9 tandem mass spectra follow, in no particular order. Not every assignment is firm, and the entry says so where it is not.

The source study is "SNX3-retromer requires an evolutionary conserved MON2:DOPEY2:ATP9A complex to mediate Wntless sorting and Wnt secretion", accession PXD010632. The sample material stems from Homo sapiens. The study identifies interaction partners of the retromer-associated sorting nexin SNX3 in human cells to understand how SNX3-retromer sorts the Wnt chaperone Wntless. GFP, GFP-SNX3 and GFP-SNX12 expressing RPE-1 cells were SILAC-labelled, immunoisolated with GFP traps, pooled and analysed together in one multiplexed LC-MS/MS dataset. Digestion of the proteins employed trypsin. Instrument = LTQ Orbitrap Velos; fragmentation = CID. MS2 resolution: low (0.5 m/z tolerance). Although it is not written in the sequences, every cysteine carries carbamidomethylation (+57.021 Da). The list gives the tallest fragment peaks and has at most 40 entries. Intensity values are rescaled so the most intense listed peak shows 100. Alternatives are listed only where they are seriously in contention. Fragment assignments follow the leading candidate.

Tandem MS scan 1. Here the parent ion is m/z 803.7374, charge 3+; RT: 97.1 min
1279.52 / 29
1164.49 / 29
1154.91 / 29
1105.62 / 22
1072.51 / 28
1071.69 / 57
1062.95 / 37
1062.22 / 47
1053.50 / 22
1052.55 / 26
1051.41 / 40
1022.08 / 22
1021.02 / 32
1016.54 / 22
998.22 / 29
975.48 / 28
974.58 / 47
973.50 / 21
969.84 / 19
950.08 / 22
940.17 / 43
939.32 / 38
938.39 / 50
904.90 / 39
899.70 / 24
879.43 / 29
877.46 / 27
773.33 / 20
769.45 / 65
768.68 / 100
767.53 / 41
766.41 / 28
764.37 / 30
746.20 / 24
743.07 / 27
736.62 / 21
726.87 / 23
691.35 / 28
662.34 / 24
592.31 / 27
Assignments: y6 (764.37), y7 (879.43), y8 (1016.54), y12^2 (736.62), y17^2 (1062.22), b6 (662.34), b8 (938.39), b9 (1051.41), b10 (1164.49), b11 (1279.52), b15^2 (904.90), b17-H2O^2 (1021.02), b8 M+1 (939.32), b9 M+1 (1052.55)
Rank 1: GEVVR(+6.02)DFEIIDNHDYSYTVK(+4.03)
Certainty: 99%
Next best: none in contention
Mods: a heavy SILAC label on R5 and a SILAC label on K20
Intensity explained: 35%
Protein: Filamin-C (FLNC, Q14315)

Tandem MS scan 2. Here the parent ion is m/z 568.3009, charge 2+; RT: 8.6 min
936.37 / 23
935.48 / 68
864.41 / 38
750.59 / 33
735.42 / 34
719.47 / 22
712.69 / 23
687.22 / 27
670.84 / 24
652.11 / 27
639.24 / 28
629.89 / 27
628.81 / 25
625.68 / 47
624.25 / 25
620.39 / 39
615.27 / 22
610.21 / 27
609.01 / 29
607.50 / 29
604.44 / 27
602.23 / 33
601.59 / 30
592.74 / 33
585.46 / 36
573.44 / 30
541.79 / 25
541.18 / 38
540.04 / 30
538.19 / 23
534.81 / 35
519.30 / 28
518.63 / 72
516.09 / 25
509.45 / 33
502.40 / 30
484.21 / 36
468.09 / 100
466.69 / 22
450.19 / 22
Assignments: y5 (484.21), y6 (620.39), y7 (735.42), y8 (864.41), y9 (935.48), b5 (516.09), y9 M+1 (936.37)
Rank 1: VTAEDK(+8.01)GTGNK(+8.01)
Certainty: 99%
Next best: none in contention
Mods: a heavy SILAC label on K6 and a heavy SILAC label on K11
Intensity explained: 20%
Protein: Endoplasmic reticulum chaperone BiP (HSPA5, P11021)

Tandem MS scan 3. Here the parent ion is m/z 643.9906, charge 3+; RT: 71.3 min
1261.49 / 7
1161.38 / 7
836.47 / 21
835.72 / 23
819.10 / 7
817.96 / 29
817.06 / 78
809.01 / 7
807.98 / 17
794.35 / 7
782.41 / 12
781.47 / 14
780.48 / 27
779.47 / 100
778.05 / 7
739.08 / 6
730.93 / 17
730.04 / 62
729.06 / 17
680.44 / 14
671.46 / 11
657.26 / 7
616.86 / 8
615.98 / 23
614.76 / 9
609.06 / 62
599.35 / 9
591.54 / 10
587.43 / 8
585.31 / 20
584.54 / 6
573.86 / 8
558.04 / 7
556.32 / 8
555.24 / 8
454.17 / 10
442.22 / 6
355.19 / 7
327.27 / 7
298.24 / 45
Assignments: y2 (298.24), y5 (657.26), y6 (794.35), y9^2 (587.43), y10^2 (615.98), y11^2 (680.44), y12^2 (730.04), y13^2 (779.47), y14^2 (835.72), y15^3 (591.54), b15^2 (817.06), y11-H2O^2 (671.46), b4-H2O (355.19), b15-H2O^2 (807.98)
Rank 1: TGTIVVEGHELHDEDIR(+10.01)
Certainty: 99%
Next best: none in contention
Mods: a heavy SILAC label on R17
Intensity explained: 54%
Protein: Isoleucine--tRNA ligase, cytoplasmic (IARS1, P41252)

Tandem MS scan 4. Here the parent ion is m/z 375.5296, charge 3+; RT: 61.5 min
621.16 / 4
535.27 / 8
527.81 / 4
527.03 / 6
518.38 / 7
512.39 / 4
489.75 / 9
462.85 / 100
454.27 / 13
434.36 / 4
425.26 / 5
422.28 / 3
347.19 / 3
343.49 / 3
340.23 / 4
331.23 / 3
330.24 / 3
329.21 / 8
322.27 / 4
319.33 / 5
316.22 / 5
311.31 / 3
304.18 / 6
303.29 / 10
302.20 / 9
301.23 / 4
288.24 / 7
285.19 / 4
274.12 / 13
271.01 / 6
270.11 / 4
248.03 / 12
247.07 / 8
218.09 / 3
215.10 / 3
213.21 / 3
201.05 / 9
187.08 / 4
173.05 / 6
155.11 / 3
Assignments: y2 (322.27), y5^2 (311.31), y7^2 (434.36), y8^2 (462.85), b2 (201.05), y5-H2O^2 (302.20), a2 (173.05)
Rank 1: AEGFVDALHR(+10.01)
Certainty: 98%
Next best: none in contention
Mods: a heavy SILAC label on R10
Intensity explained: 42%
Protein: Far upstream element-binding protein 3 (FUBP3, Q96I24)

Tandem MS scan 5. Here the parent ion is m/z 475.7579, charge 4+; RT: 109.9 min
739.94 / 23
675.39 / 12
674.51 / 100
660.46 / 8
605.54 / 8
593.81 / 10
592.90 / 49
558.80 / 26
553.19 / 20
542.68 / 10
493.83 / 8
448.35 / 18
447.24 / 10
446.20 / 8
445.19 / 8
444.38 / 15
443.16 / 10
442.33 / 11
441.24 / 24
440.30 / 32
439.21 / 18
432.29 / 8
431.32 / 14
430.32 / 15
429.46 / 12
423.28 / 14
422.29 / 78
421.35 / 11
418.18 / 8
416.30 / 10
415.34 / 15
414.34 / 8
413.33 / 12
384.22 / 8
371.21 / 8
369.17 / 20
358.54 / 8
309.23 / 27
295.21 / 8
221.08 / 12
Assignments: y2 (309.23), y3 (422.29), y4 (553.19), y13^3 (558.80), b10^2 (592.90), b11^2 (674.51), b12^2 (739.94), b12^3 (493.83), b7-H2O^2 (413.33), y3 M+1 (423.28)
Rank 1: LLPHMHNIVEYMLQR(+6.02)
Certainty: 90%
Next best: none in contention
Mods: a heavy SILAC label on R15
Intensity explained: 49%
Protein: Transportin-1 (TNPO1, Q92973)

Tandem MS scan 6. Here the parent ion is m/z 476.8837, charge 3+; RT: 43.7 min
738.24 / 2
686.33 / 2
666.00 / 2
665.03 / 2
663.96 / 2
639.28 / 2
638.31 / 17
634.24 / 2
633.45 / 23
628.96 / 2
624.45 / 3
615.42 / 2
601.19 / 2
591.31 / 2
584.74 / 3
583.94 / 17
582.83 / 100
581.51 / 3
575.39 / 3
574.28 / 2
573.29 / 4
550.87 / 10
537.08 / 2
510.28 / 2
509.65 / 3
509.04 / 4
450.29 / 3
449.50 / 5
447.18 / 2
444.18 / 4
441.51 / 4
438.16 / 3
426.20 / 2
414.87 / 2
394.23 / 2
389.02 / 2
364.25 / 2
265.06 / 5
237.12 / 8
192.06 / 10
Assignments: y5 (591.31), y6 (738.24), y7^2 (438.16), y10^2 (582.83), y11^2 (633.45), b2 (265.06), y5-H2O (573.29), a2 (237.12)
Rank 1: YTFAAHM(+15.99)DGTYK(+8.01)
Certainty: 99%
Next best: none in contention
Mods: oxidation on M7 and a heavy SILAC label on K12
Intensity explained: 55%
Protein: Transmembrane emp24 domain-containing protein 2 (TMED2, Q15363)

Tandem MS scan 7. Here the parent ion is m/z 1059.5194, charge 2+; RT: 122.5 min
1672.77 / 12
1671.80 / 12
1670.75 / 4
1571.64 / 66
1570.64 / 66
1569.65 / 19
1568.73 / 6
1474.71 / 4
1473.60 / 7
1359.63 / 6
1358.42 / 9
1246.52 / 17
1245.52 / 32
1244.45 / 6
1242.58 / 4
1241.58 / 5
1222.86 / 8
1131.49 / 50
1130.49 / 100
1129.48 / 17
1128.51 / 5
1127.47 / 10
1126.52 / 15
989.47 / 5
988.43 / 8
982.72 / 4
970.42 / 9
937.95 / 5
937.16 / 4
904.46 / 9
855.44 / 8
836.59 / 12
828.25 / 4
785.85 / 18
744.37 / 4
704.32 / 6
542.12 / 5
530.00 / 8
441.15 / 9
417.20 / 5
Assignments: y6 (704.32), y8 (904.46), y10 (1130.49), y11 (1245.52), y12 (1358.42), y13 (1473.60), y14 (1570.64), y14^2 (785.85), y15 (1671.80), y15^2 (836.59), b9 (988.43), b8-H2O (855.44), b9-H2O (970.42), b9 M+1 (989.47), y10 M+1 (1131.49), y11 M+1 (1246.52), y13 M+1 (1474.71), y14 M+1 (1571.64), y15 M+1 (1672.77)
Rank 1: IIGYTPDLDPETVDDAFAR(+10.01)
Certainty: 90%
Next best: none in contention
Mods: a heavy SILAC label on R19
Intensity explained: 75%
Protein: 72 kDa type IV collagenase (MMP2, P08253)

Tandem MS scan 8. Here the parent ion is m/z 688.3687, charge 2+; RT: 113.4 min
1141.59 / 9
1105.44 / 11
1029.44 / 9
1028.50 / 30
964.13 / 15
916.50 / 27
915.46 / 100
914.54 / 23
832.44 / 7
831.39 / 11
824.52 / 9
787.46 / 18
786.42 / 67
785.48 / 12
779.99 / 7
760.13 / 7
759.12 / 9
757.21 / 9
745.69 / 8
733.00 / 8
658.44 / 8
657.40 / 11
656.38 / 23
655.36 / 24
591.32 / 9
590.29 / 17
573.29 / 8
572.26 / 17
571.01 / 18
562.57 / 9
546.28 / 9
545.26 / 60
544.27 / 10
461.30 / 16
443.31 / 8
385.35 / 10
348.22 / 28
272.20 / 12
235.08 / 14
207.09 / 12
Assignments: y2 (272.20), y3 (385.35), y4 (545.26), y6 (786.42), y7 (915.46), y8 (1028.50), y9 (1141.59), b2 (235.08), b3 (348.22), b4 (461.30), b5 (590.29), b7 (831.39), y5-H2O (655.36), b4-H2O (443.31), a2 (207.09), y4 M+1 (546.28), y6 M+1 (787.46), b7 M+1 (832.44), y7 M+1 (916.50), y8 M+1 (1029.44)
Rank 1: SFLIEIQCISR(+10.01)
Certainty: 99%
Next best: none in contention
Mods: a heavy SILAC label on R11
Intensity explained: 68%
Protein: Caveolin-1 (CAV1, Q03135)

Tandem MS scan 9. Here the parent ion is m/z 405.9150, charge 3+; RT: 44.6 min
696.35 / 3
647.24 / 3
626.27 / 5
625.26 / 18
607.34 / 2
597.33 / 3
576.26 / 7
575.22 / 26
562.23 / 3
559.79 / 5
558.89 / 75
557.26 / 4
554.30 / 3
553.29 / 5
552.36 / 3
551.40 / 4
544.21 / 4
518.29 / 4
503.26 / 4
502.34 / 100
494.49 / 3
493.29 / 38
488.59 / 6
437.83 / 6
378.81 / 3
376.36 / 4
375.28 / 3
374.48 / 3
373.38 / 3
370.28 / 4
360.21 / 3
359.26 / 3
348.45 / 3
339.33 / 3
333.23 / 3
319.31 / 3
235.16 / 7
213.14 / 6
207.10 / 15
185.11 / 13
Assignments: y9^2 (502.34), y10^2 (558.89), b2 (213.14), y9-H2O^2 (493.29), a2 (185.11)
Rank 1: VLK(+8.01)VQVAEEGK(+8.01)
Certainty: 40%
Next best: VLFPPAPLPHK (prob. 15%); other (prob. 45%)
The fragments do not clearly separate these candidates.